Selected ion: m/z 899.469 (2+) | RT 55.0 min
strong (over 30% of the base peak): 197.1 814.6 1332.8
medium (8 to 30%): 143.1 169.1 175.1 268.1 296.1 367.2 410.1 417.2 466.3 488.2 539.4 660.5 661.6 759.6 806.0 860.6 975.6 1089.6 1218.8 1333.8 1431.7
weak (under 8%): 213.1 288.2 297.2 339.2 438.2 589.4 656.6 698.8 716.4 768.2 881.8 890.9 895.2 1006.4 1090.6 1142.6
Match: AVPVVNENDTVATAEIR [0.99]
Intensity explained: 69%
Bonds covered: 15 of 16
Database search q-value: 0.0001
Source protein: Glutamate 5-kinase (proB, A0AAX3WBN0)
Residues: 138-154
Annotated peaks: [(814.6, "y15++"), (1332.8, "y12"), (1089.6, "y10"), (660.5, "y6"), (860.6, "y8"), (1431.7, "y13"), (1218.8, "y11"), (367.2, "b4"), (268.1, "b3"), (488.2, "y4"), (759.6, "y7"), (1333.8, "y12 iso1"), (175.1, "y1"), (975.6, "y9"), (417.2, "y3"), (466.3, "b5"), (143.1, "a2"), (661.6, "y6 iso1"), (288.2, "y2"), (589.4, "y5"), (339.2, "a4"), (1090.6, "y10 iso1"), (438.2, "a5"), (716.4, "y13++")]

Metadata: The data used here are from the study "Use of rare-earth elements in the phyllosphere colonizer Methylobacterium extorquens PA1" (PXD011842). The sample analysed here came from Methylorubrum extorquens PA1. Experimental condition: strain: PA1; material: bacterial cells. The protease here was trypsin. Measured on Orbitrap Fusion (HCD). Fragment masses are of low resolution, good to about 0.5 m/z.